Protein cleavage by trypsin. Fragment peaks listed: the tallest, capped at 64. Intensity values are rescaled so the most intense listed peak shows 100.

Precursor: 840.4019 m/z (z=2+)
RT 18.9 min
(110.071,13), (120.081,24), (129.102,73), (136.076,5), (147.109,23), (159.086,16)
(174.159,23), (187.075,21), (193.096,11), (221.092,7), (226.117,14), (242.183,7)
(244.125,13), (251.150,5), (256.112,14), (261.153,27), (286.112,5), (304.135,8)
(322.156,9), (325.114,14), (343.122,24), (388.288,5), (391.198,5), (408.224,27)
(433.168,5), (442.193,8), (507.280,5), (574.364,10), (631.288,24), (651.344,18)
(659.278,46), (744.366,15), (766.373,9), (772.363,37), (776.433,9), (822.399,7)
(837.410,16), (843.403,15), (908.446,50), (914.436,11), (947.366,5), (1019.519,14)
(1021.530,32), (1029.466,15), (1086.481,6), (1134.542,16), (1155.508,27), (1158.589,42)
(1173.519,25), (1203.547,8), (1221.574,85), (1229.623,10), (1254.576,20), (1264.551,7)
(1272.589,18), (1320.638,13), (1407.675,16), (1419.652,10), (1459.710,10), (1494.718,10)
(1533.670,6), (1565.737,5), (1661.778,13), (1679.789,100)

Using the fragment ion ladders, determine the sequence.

The precursor is at m/z 840.4019, its charge is 2+, and its neutral mass is 1678.789 Da.

y ladder as read from the C-terminus, with water plus a proton (19.018) as the base:
y2 261.153: +242.135 = a gap that could be E + L/I, or K + N
y3 408.224: +147.071 = F
y 651.344: +243.120 = a gap that could be D + K, or G + W, or R + S
y 766.373: +115.029 = D
y 837.410: +71.037 = A
y 908.446: +71.036 = A
y 1021.530: +113.084 = L/I
y 1158.589: +137.059 = H
y 1229.623: +71.034 = A
y 1459.710: +230.087 = a gap that could be E + T
Step from the final y ion to the whole peptide (MH+): 220.09 = a gap that could be G + Y

Start at 1.007 (a proton) and follow the b series from the N-terminus:
b2 221.092: +220.085 = a gap that could be G + Y
b 659.278: +438.186 = residues left unassigned
b 772.363: +113.085 = L/I
b 843.403: +71.040 = A
b 914.436: +71.033 = A
b 1029.466: +115.030 = D
b 1086.481: +57.015 = G
b 1173.519: +87.038 = S
b 1272.589: +99.070 = V
b 1419.652: +147.063 = F
Final b -> MH+ less water: 242.13 = a gap that could be E + L/I, or K + N

Reading, N- to C-terminus: [gap 220.085][gap 230.087]AHLAADGSVF[gap 242.135] (unresolved stretches are given as masses). Mass does not tell L from I, so L stands for either.

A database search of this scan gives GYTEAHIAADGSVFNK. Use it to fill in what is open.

220.085 Da is GY, whose residues add up to 220.085.
230.087 Da is TE, whose residues add up to 230.090.
242.135 Da is NK, whose residues add up to 242.138.
Peptide mass: 1678.795 Da (calculated).

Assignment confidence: very high
Explained peaks: y2 261.153; y3 408.224; y6 651.344; y7 766.373; y8 837.410; y9 908.446; y10 1021.530; y11 1158.589; y12 1229.623; y14 1459.710; b2 221.092; b6 659.278; b7 772.363; b8 843.403; b9 914.436; b10 1029.466; b11 1086.481; b12 1173.519; b13 1272.589; b14 1419.652; y1-H2O 129.102; y2-NH3 244.125; y3-NH3 391.198; b4-H2O 433.168; b12-H2O 1155.508; b13-H2O 1254.576; a2 193.096; a7 744.366; internal HI 251.150; Imm-H 110.071; Imm-F 120.081; Imm-Y 136.076